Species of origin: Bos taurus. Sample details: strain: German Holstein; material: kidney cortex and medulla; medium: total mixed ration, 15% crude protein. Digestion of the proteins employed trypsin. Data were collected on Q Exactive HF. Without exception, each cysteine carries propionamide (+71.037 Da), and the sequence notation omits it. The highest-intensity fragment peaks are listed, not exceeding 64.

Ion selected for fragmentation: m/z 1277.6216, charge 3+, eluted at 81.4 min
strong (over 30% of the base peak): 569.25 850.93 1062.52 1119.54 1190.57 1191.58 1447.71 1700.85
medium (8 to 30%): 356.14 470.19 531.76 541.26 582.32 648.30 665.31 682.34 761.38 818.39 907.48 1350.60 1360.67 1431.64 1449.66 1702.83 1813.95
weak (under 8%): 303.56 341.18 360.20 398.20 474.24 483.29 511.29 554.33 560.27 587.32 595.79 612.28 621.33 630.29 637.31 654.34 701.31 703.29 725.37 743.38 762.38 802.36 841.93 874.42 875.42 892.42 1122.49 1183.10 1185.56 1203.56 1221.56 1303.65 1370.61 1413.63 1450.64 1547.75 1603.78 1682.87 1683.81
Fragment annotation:
360.20 y3 +NAR
474.24 y4 +N
587.32 y5 +L
818.39 y7 +GC
1062.52 y9 +PF
531.76 y9 2+
1119.54 y10 +G
560.27 y10 2+
1190.57 y11 +A
595.79 y11 2+
1303.65 y12 +L
1360.67 y13 +G
1447.71 y14 +S
1603.78 y16 +GV
1700.85 y17 +P
850.93 y17 2+
1813.95 y18 +L
907.48 y18 2+
1191.58 y23 2+
648.30 b7
761.38 b8 +I
892.42 b9 +M
1122.49 b11 +DD
1221.56 b12 +V
1350.60 b13 +E
1449.66 b14 +V
1683.81 y17-NH3
841.93 y17-H2O 2+
1183.10 y23-NH3 2+
630.29 b7-H2O
743.38 b8-H2O
874.42 b9-H2O
1431.64 b14-H2O
341.18 int PGVS
356.14 int PEE
398.20 int PGVSG
470.19 int PEEN
511.29 int PGVSGL
569.25 int PEENV
682.34 int PEENVL
875.42 b9-H2O isotope
Peptide call: ASSTGMIIMDDVEVPEENVLPGVSGLAGPFGCLNNAR
Confidence in the match: almost certain, 99%
Modifications: only the fixed ones; Elemental formula: C163H264N44O56S3; Calculated monoisotopic mass: 3829.8325 Da; Intensity explained: 84%; Bond coverage: 20 of 36; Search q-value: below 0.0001; Protein's organism: Bos taurus; Measured neutral mass: 3829.843 Da